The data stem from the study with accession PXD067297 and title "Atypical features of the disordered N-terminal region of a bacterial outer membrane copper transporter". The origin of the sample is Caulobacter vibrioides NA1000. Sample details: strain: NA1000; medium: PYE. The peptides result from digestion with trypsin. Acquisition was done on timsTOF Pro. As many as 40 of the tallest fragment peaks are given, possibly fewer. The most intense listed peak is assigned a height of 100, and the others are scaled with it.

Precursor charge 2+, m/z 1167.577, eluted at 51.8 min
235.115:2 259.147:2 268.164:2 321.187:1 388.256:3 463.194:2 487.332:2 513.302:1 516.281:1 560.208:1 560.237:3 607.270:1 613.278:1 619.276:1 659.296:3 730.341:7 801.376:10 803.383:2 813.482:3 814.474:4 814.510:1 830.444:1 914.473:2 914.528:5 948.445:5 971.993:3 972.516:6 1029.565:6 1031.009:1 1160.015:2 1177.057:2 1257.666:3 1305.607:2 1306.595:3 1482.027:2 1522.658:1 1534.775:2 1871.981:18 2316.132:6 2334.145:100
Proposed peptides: {"DFEAPVAAFEDIDTPTQVIQK": 0.99}
Modified residues: none
Bonds covered: 13 of 20
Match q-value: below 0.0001
Source protein: Homogentisate 1,2-dioxygenase (hmgA, B8H072)
Precursor neutral mass: 2333.139 Da
Peak identities:
235.115 2 n/a
259.147 2 n/a
268.164 2 internal APV
321.187 1 n/a
388.256 3 y3+
463.194 2 n/a
487.332 2 y4+
513.302 1 n/a
516.281 1 n/a
560.208 1 n/a
560.237 3 b5+
607.270 1 n/a
613.278 1 n/a
619.276 1 n/a
659.296 3 b6+
730.341 7 b7+
801.376 10 b8+
803.383 2 n/a
813.482 3 y7+
814.474 4 n/a
814.510 1 n/a
830.444 1 n/a
914.473 2 n/a
914.528 5 y8+
948.445 5 b9+
971.993 3 y18++
972.516 6 n/a
1029.565 6 y9+
1031.009 1 n/a
1160.015 2 n/a
1177.057 2 n/a
1257.666 3 y11+
1305.607 2 b12+
1306.595 3 n/a
1482.027 2 n/a
1522.658 1 n/a
1534.775 2 n/a
1871.981 18 y17+
2316.132 6 n/a
2334.145 100 p+